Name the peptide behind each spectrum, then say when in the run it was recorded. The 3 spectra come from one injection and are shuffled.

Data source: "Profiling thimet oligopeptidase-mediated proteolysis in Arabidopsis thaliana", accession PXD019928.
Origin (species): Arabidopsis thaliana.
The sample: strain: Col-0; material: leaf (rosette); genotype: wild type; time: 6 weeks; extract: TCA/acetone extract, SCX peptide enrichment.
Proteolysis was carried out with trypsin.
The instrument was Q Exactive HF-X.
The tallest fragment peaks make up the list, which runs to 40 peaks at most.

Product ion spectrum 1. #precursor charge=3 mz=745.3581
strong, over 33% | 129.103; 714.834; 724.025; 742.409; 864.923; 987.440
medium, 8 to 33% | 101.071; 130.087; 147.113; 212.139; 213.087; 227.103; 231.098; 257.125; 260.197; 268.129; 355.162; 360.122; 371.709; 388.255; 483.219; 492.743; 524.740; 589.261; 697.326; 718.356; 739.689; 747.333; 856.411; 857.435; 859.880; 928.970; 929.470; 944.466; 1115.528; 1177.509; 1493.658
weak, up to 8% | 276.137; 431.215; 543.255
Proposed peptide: [+42.0106]-STM[+15.9949]KPSRSDEISDPEQQIK 99%
Matched peaks: y6+ 742.409; y15++ 864.923; prec-CH4SO+++ 724.025; y1-H2O+ 129.103; y8+ 944.466; y16++ iso1 929.470; b2-H2O+ 213.087; y1+ 147.113; y6++ 371.709; y16++ 928.970; b3-H2O+ 360.122; y1-NH3+ 130.087; b15++ 859.880; imm(Q) 101.071; y7+ 857.435; prec-NH3+++ 739.689; y2+ 260.197; PEQQ internal 483.219; PEQ internal 355.162; y15-NH3++ 856.411; b9++ 524.740; b10++ 589.261; b2+ 231.098; b10+ 1177.509; y3+ 388.255; PE internal 227.103; QQ internal 257.125; PSRSD internal 543.255; M[+15.9949]K internal 276.137
RT: 50.8 min

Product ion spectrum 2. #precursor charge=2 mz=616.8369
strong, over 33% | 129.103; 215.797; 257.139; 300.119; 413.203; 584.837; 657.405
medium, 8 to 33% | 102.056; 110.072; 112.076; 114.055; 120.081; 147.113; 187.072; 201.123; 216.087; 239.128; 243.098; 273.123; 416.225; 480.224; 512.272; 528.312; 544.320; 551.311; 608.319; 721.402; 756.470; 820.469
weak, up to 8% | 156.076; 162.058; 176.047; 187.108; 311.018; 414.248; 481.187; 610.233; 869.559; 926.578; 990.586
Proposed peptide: [+42.0106]-AEGLVLKGTM[+15.9949]R 99%
Matched peaks: b3+ 300.119; b4+ 413.203; prec-CH4SO++ 584.837; y6-CH4SO+ 657.405; y6+ 721.402; y7-CH4SO+ 756.470; y4+ 480.224; y7+ 820.469; imm(E) 102.056; b2+ 243.098; y5-CH4SO+ 544.320; y4-CH4SO+ 416.225; b5+ 512.272; y5+ 608.319; y10-H2O++ 551.311; b1+ 114.055; y9-CH4SO+ 926.578; y8-CH4SO+ 869.559; y9+ 990.586
RT: 66.4 min

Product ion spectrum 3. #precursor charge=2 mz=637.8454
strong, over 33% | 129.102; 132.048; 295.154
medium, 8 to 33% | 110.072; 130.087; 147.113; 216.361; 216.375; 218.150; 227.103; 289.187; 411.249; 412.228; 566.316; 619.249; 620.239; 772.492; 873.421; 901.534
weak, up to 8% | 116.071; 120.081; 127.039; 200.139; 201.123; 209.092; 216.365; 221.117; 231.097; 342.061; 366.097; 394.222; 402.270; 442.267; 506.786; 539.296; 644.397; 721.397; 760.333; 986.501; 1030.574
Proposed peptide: [+42.0106]-TTEEKEILAAK 99%
Matched peaks: y1-H2O+ 129.102; y1+ 147.113; y2+ 218.150; y1-NH3+ 130.087; b2-H2O+ 227.103; y10++ 566.316; y3+ 289.187; b7+ 873.421; y8+ 901.534; y7+ 772.492; b6+ 760.333; y9+ 1030.574; a1+ 116.071; b8+ 986.501; y4+ 402.270; y2-H2O+ 200.139; y9-H2O++ 506.786; y2-NH3+ 201.123; y6+ 644.397; y8-H2O++ 442.267
RT: 62.3 min